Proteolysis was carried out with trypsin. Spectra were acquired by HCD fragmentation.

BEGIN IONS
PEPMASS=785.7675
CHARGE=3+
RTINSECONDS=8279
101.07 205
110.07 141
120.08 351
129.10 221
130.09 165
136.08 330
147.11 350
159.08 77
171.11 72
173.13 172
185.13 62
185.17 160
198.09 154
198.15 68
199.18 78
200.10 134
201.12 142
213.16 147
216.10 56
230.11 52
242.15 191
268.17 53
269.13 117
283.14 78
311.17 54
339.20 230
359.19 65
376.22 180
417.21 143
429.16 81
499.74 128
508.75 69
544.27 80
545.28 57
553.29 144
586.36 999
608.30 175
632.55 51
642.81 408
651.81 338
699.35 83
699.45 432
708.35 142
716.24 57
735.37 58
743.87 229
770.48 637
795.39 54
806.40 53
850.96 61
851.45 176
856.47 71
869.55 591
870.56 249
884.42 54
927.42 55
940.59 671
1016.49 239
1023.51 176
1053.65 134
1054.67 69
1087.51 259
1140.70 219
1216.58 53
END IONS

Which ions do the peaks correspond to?
147.11 -> y(1) | 376.22 -> y(3) | 586.36 -> y(5) | 699.45 -> y(6) | 770.48 -> y(7) | 869.55 -> y(8) | 940.59 -> y(9) | 1140.70 -> y(11) | 242.15 -> b(2) | 545.28 -> b(4) | 1016.49 -> b(9) | 508.75 -> b(9)++ | 1087.51 -> b(10) | 544.27 -> b(10)++ | 608.30 -> b(11)++ | 651.81 -> b(12)++ | 708.35 -> b(13)++ | 743.87 -> b(14)++ | 129.10 -> y(1)-H2O | 130.09 -> y(1)-NH3 | 359.19 -> y(3)-NH3 | 927.42 -> b(8)-H2O | 499.74 -> b(9)-H2O++ | 642.81 -> b(12)-H2O++ | 699.35 -> b(13)-H2O++ | 735.37 -> b(14)-NH3++ | 159.08 -> int. SA | 171.11 -> int. AV | 173.13 -> int. SL-CO | 185.13 -> int. LA | 198.09 -> int. QS-H2O | 200.10 -> int. AQ | 201.12 -> int. SL | 216.10 -> int. QS | 230.11 -> int. QT | 339.20 -> int. PLQ | 101.07 -> immonium Q

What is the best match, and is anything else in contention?
IQRM(ox)PSESAAQSLAVALPLQTK (very strong, 99%)

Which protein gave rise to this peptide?
Pleiotropic regulator 1 (PLRG1, O43660), residues 114 to 135.

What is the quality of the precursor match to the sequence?
The calculated m/z comes out at 785.7615, for an error of +7.6 ppm.